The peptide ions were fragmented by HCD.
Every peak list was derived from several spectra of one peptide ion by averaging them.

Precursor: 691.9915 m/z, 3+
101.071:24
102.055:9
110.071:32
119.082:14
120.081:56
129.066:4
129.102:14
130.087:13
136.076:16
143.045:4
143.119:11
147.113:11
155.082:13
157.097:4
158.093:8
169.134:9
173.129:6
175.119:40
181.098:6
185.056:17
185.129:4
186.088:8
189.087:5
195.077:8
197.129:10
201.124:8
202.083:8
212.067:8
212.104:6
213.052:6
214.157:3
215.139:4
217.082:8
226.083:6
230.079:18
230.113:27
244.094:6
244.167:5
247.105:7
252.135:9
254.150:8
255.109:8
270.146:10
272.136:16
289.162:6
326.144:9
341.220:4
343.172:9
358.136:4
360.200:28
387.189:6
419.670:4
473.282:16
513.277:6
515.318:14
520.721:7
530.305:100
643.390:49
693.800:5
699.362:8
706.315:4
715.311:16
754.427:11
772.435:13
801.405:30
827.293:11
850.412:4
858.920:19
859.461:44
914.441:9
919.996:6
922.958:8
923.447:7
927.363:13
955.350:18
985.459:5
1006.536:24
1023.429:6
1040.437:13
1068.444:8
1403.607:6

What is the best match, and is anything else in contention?
DNQDGFQQLFSELGIANR plus a sodium ion in place of a proton (+21.982 Da), site not determined
Certainty: 0.99

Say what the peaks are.
175.119 [y1] | 289.162 [y2] | 360.200 [y3] | 473.282 [y4] | 530.305 [y5] | 643.390 [y6] | 772.435 [y7] | 859.461 [y8] | 1006.536 [y9] | 858.920 [y15 2+] | 922.958 [y16 2+] | 230.079 [b2] | 358.136 [b3] | 827.293 [b7] | 955.350 [b8] | 1068.444 [b9] | 158.093 [y1-NH3] | 272.136 [y2-NH3] | 343.172 [y3-NH3] | 513.277 [y5-NH3] | 754.427 [y7-H2O] | 850.412 [y15-NH3 2+] | 914.441 [y16-NH3 2+] | 212.067 [b2-H2O] | 213.052 [b2-NH3] | 202.083 [a2] | 927.363 [a8] | 1040.437 [a9] | 185.129 [int. IA] | 186.088 [int. AN] | 189.087 [int. SE-CO] | 217.082 [int. SE] | 387.189 [int. SELG] | 101.071 [imm Q] | 102.055 [imm E] | 120.081 [imm F] | 923.447 [y16 2+ M+1]

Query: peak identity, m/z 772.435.
m/z 772.435 is identified as y7, representing the last 7 residues (ELGIANR), charge 1+.